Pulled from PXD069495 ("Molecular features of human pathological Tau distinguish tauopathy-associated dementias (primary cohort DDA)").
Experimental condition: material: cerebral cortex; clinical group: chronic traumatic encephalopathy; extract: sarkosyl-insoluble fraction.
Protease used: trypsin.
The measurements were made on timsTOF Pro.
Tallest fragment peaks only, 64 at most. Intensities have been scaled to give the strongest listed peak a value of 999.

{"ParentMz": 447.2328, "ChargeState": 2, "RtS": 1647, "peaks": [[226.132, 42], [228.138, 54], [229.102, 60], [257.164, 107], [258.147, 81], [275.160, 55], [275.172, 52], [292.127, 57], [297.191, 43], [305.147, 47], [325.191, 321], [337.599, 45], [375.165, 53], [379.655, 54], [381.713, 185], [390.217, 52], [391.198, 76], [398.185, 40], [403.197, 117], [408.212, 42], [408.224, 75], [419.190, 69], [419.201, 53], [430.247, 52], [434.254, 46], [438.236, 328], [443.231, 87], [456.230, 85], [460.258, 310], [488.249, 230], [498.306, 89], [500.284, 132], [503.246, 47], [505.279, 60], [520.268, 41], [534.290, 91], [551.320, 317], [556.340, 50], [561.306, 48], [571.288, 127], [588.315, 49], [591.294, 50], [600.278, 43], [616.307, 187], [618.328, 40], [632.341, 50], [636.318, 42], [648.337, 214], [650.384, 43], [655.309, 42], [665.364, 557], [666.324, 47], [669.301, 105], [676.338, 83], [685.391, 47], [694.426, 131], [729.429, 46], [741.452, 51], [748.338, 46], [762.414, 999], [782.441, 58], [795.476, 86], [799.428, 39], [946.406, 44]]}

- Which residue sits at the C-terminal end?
  The residue is lysine (K).

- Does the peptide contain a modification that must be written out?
  The answer is no.

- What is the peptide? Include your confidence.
    MPNLYQK (confidence 99%)

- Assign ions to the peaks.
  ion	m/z
b2	229.10
y2-H2O	257.16
y2-NH3	258.15
y2	275.17
int PNL	325.19
y6²⁺	381.71
int NLY	391.20
y3	438.24
b4	456.23
int PNLY	488.25
y4-NH3	534.29
y4	551.32
int PNLYQ	616.31
y5-NH3	648.34
y5	665.36
y6	762.41

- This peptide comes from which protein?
  Stress-induced-phosphoprotein 1 (STIP1, P31948), residues 130 to 136.

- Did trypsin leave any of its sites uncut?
  No missed sites.

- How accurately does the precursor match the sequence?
  The theoretical m/z is 447.2311, which gives an error of +3.8 ppm.

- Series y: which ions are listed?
  y2, y3, y4, y5 and y6.